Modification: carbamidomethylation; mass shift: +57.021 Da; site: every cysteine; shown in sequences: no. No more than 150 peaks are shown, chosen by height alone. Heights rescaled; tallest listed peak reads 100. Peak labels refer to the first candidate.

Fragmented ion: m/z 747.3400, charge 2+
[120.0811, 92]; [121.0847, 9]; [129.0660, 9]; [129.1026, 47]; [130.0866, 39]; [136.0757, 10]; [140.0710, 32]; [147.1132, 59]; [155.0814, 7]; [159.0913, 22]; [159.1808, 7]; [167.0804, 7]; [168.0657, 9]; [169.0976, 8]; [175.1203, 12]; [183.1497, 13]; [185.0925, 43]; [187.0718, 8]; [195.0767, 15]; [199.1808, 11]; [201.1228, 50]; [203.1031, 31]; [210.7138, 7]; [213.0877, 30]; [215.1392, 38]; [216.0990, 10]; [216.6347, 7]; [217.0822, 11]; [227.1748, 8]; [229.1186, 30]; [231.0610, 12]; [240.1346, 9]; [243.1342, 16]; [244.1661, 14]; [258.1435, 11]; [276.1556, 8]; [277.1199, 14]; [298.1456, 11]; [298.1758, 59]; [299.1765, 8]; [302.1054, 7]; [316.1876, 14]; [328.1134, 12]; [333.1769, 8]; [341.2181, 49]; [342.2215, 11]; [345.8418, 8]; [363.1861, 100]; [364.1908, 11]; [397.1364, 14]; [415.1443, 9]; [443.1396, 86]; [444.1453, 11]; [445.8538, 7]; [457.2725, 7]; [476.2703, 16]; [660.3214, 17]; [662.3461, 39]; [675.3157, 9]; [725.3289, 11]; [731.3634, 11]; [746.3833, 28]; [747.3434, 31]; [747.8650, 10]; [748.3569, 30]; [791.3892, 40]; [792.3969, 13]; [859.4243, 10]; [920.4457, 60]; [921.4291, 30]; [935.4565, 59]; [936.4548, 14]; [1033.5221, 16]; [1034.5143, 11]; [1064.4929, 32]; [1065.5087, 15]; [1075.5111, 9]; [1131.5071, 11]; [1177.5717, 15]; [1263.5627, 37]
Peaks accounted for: y1 at 147.1132 | y2 at 276.1556 | y3 at 363.1861 | y4 at 476.2703 | y5 at 662.3461 | y6 at 791.3892 | y7 at 920.4457 | y8 at 1033.5221 | y10 at 1263.5627 | y1-H2O at 129.1026 | y1-NH3 at 130.0866 | y2-H2O at 258.1435 | y9-NH3 at 1131.5071 | b2-H2O at 213.0877 | b3-H2O at 328.1134 | b4-H2O at 443.1396 | a2 at 203.1031 | W immonium at 159.0913 | y3 isotope at 364.1908 | b4-H2O isotope at 444.1453 | y6 isotope at 792.3969
ID: ETDDLEQ(+0.98)WISEK [99%]
Formula: C64H96N14O27
Monoisotopic mass: 1492.6569 Da
Precursor error: +5.7 ppm
Matched intensity: 39%
Taxon: Homo sapiens
Precursor neutral mass: 1492.665 Da

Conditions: Derived from Homo sapiens. The peptides result from digestion with trypsin. The data were collected using HCD fragmentation.